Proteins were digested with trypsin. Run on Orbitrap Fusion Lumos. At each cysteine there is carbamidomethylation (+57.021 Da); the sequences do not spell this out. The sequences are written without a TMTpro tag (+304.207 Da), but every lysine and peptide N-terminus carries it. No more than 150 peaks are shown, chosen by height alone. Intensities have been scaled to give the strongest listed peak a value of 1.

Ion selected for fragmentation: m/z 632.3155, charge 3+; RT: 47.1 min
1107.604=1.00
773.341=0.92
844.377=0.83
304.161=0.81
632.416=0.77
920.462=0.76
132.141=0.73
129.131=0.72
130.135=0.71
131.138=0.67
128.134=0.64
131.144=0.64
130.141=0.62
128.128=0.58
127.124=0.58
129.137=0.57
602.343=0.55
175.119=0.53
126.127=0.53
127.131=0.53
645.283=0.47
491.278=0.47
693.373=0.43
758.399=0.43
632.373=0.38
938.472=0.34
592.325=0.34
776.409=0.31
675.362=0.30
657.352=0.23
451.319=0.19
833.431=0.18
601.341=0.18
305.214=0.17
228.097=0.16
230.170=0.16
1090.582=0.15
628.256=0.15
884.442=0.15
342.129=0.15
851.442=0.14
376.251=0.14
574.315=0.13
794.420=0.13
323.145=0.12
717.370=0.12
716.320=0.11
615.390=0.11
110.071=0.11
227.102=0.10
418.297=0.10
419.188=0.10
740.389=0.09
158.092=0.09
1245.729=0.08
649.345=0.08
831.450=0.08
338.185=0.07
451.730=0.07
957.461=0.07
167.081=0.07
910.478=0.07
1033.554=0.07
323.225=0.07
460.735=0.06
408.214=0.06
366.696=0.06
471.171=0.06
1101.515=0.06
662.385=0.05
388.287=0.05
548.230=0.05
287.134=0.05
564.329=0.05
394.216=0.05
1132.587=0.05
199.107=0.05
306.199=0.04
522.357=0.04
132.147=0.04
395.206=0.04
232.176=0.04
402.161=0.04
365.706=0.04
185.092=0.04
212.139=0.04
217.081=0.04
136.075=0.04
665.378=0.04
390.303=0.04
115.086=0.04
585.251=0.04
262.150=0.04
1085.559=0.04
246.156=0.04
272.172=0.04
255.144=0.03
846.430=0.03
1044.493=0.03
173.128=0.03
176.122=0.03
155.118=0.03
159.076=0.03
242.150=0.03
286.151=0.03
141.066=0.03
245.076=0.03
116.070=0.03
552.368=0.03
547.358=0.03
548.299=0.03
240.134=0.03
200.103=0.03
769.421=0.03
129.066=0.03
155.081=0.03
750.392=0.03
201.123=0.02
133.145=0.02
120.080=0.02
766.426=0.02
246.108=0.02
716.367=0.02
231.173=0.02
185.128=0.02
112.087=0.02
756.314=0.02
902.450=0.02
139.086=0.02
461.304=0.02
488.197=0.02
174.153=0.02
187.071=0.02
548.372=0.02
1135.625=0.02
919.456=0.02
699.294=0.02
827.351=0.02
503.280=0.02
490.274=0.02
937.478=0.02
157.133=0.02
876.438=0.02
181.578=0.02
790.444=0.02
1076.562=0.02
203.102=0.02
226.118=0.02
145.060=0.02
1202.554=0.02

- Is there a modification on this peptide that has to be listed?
  No modifications to list.

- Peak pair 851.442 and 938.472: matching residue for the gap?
  A gap of 87.030 fits serine (S), residue mass 87.032.

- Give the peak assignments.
  175.119 y1; 304.161 y2; 419.188 y3; 548.230 y4; 645.283 y5; 323.145 y5²⁺; 716.320 y6; 773.341 y7; 844.377 y8; 957.461 y9; 1044.493 y10; 1101.515 y11; 1202.554 y12; 376.251 b1; 491.278 b2; 592.325 b3; 693.373 b4; 794.420 b5; 851.442 b6; 938.472 b7; 158.092 y1-NH3; 286.151 y2-H2O; 287.134 y2-NH3; 402.161 y3-NH3; 628.256 y5-NH3; 699.294 y6-NH3; 756.314 y7-NH3; 827.351 y8-NH3; 574.315 b3-H2O; 675.362 b4-H2O; 776.409 b5-H2O; 833.431 b6-H2O; 920.462 b7-H2O; 1033.554 b8-H2O; 564.329 a3; 665.378 a4; 766.426 a5; 910.478 a7; 129.066 int AG; 141.066 int TG-H2O; 145.060 int GS; 157.133 int IA-CO; 159.076 int TG; 173.128 int SI-CO; 185.092 int TT-H2O; 185.128 int IA; 199.107 int PE-CO; 200.103 int AGA; 201.123 int SI; 203.102 int TT; 217.081 int DT; 226.118 int GAP; 227.102 int PE; 228.097 int TGS-H2O; 242.150 int IAG; 245.076 int ED; 246.108 int TGS; 342.129 int PED; 471.171 int PEDE; 112.087 imm R-NH3; 305.214 whole tag; 126.127 reporter ion; 127.124 reporter ion; 127.131 reporter ion; 128.128 reporter ion; 128.134 reporter ion; 129.131 reporter ion; 129.137 reporter ion; 130.135 reporter ion; 130.141 reporter ion; 131.138 reporter ion; 131.144 reporter ion; 132.141 reporter ion; 132.147 reporter ion; 133.145 reporter ion; 176.122 y1 isotope

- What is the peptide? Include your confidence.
  ADTTTGSIAGAPEDER (prob. 0.99)

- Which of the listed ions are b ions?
  b1, b2, b3, b4, b5, b6 and b7.

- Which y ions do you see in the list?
  y1, y2, y3, y4, y5, y6, y7, y8, y9, y10, y11 and y12.

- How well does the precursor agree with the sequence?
  Compared with the calculated m/z (632.3153), the error amounts to +0.3 ppm.

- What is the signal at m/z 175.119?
  At m/z 175.119: y1, corresponding to the last residue (R), charge 1+.